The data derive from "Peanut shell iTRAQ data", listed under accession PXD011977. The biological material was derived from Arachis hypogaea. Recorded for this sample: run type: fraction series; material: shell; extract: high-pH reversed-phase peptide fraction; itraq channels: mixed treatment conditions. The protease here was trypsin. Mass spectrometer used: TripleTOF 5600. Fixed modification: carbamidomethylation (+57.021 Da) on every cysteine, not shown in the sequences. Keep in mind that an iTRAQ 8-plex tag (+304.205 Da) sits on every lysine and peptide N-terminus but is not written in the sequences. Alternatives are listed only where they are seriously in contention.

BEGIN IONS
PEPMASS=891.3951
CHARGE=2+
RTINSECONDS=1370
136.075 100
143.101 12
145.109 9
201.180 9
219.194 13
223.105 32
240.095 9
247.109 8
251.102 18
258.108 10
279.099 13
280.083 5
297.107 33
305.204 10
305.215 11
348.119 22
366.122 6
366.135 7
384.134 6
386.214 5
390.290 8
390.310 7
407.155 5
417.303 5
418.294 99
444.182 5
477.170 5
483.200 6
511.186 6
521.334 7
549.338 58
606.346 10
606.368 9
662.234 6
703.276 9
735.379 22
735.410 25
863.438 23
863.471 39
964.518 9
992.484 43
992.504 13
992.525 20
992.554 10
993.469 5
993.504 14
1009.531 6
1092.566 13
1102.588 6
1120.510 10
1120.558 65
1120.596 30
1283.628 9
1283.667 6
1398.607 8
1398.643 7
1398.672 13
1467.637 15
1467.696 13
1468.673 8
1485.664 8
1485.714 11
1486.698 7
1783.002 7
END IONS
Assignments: {"y2 +YD": 297.107, "y3 +S": 384.134, "y5 +YD": 662.234, "b1 +I": 418.294, "b2 +M": 549.338, "b3 +G": 606.368, "b4 +E": 735.410, "b5 +Q": 863.471, "b6 +E": 992.504, "b7 +Q": 1120.558, "b8 +Y": 1283.628, "b9 +D": 1398.643, "b10 +S": 1485.664, "y2-H2O": 279.099, "y3-H2O": 366.135, "b10-H2O": 1467.696, "b10-NH3": 1468.673, "a1": 390.310, "a2": 521.334, "a7": 1092.566, "internal-SY": 251.102, "internal-EQ": 258.108, "internal-QYD": 407.155, "imm(Y)": 136.075, "cleaved tag": 305.215}
Possible peptides:
1. IMGEQEQYDSYD, probability 99%
PTMs: only the fixed ones | Theoretical neutral mass: 1780.7768 Da | Precursor mass error: -0.7 ppm | Explained intensity: 56% | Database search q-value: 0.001 | Observed mass: 1780.776 Da | Stretches of unproven order: Y11-D12